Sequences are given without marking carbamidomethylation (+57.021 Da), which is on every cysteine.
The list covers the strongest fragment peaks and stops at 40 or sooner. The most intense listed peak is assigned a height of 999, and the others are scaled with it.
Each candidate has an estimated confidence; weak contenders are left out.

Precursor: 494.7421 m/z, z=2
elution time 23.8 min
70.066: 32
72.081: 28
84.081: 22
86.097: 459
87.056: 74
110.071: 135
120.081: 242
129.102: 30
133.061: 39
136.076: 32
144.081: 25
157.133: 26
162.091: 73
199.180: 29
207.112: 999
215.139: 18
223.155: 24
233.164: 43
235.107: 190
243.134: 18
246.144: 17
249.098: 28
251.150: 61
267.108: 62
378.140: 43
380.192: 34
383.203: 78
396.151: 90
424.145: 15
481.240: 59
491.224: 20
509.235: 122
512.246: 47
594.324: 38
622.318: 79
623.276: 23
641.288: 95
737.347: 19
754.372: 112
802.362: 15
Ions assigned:
  133.061 y1 +N
  246.144 y2 +L
  383.203 y3 +H
  512.246 y4 +E
  641.288 y5 +E
  754.372 y6 +I
  235.107 b2 +SF
  623.276 y5-H2O
  737.347 y6-NH3
  207.112 a2
  215.139 int. IE-CO
  223.155 int. HL-CO
  243.134 int. IE
  249.098 int. EH-H2O
  251.150 int. HL
  267.108 int. EH
  378.140 int. EEH-H2O
  380.192 int. EHL
  396.151 int. EEH
  509.235 int. IEEH
  86.097 imm L/I
  87.056 imm N
  110.071 imm H
  120.081 imm F
Ranked matches:
1. SFIEEHLN (firm)
Theoretical neutral mass: 987.4662 Da
Precursor mass error: +3.5 ppm
Explained intensity: 84%
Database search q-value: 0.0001
Precursor neutral mass: 987.470 Da
Order not fixed by the main ion series: S1-F2

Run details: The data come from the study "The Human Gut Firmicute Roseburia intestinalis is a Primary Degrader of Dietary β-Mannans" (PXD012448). Taxonomy: Roseburia intestinalis L1-82. Experimental condition: strain: L1-82; genome: PRJNA30005; medium: YCFA with 0.5% glucose; time: mid-exponential phase. The digesting enzyme was trypsin. The fragmentation method was HCD, and the measurements were made on Q Exactive.